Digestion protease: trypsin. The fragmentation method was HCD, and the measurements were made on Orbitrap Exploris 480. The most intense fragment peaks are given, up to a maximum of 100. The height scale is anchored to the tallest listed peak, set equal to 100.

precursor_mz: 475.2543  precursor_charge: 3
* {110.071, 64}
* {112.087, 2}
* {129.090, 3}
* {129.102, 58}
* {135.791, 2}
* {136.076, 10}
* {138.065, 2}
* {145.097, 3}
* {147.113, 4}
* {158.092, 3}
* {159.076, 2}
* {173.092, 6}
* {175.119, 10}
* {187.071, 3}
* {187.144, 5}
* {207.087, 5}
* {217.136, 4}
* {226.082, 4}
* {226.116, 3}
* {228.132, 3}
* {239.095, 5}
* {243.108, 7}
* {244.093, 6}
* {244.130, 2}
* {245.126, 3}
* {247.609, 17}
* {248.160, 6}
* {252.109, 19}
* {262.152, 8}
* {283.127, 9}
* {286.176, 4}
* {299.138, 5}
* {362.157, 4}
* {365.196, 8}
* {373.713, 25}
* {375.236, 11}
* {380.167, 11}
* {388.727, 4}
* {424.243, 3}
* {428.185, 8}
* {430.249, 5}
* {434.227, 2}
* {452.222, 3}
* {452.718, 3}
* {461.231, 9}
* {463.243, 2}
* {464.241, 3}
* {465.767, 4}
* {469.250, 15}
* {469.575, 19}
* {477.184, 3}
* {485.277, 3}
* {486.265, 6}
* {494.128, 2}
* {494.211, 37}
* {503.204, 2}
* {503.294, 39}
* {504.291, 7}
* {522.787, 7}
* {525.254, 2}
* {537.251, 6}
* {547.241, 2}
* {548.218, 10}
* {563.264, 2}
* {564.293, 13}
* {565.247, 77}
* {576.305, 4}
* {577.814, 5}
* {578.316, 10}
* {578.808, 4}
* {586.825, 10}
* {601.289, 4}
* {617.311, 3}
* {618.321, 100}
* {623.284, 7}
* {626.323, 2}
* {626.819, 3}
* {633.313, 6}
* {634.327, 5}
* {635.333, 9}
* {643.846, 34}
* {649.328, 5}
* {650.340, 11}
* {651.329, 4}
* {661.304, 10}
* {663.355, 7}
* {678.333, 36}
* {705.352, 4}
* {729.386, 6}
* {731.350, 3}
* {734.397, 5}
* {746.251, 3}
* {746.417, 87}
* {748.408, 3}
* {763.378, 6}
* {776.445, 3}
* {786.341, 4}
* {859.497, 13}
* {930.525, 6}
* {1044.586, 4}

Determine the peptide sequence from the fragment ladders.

Precursor m/z 475.2543 at 3+ works out to 1422.741 Da neutral mass.

Reading from the C-terminal end, the y series starts at water plus a proton (19.018):
y1 175.119: +156.101 = R
y2 262.152: +87.033 = S
y3 375.236: +113.084 = L/I
y4 503.294: +128.058 = Q
y5 618.321: +115.027 = D
y6 746.417: +128.096 = K
y7 859.497: +113.080 = L/I
y8 930.525: +71.028 = A
y9 1044.586: +114.061 = N
MH+ exceeds the last y ion by 379.16, corresponding to a stretch of undetermined residues

b ions read from the N-terminal end; the starting point is a proton (1.007):
b2 252.109: +251.102 = a gap that could be H + N
b3 380.167: +128.058 = Q
b4 494.211: +114.044 = N
b5 565.247: +71.036 = A
b6 678.333: +113.086 = L/I

Result: [251.102 Da]QNALKDQLSR, incomplete where a mass is shown. Each L may be isoleucine.

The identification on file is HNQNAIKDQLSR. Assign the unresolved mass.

HN weighs 251.102, for the gap of 251.102.
The whole peptide comes to 1422.733 Da, against 1422.741 measured.

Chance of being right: 0.99
Interpreted peaks:
| m/z | ion |
|---|---|
| 110.07 | H immonium |
| 112.09 | R-17 immonium |
| 158.09 | y1-17 |
| 175.12 | y1 |
| 239.10 | b4-17^2 |
| 243.11 | internal-NQ |
| 244.09 | internal-DQ |
| 244.13 | internal-KD |
| 245.13 | y2-17 |
| 247.61 | b4^2 |
| 252.11 | b2 |
| 262.15 | y2 |
| 283.13 | b5^2 |
| 362.16 | b3-18 |
| 365.20 | y6-17^2 |
| 373.71 | y6^2 |
| 375.24 | y3 |
| 380.17 | b3 |
| 430.25 | y7^2 |
| 452.22 | b8-18^2 |
| 452.72 | b8-17^2 |
| 461.23 | b8^2 |
| 465.77 | y8^2 |
| 469.25 | parent-18^3 |
| 469.58 | parent-17^3 |
| 477.18 | b4-17 |
| 485.28 | y4-18 |
| 486.27 | y4-17 |
| 494.21 | b4 |
| 503.29 | y4 |
| 522.79 | y9^2 |
| 525.25 | b9^2 |
| 537.25 | a5 |
| 547.24 | b5-18 |
| 548.22 | b5-17 |
| 565.25 | b5 |
| 577.81 | y10-18^2 |
| 578.32 | y10-17^2 |
| 586.83 | y10^2 |
| 601.29 | y5-17 |
| 618.32 | y5 |
| 635.33 | y11-17^2 |
| 643.85 | y11^2 |
| 650.34 | a6 |
| 661.30 | b6-17 |
| 678.33 | b6 |
| 729.39 | y6-17 |
| 746.42 | y6 |
| 859.50 | y7 |
| 930.53 | y8 |
| 1044.59 | y9 |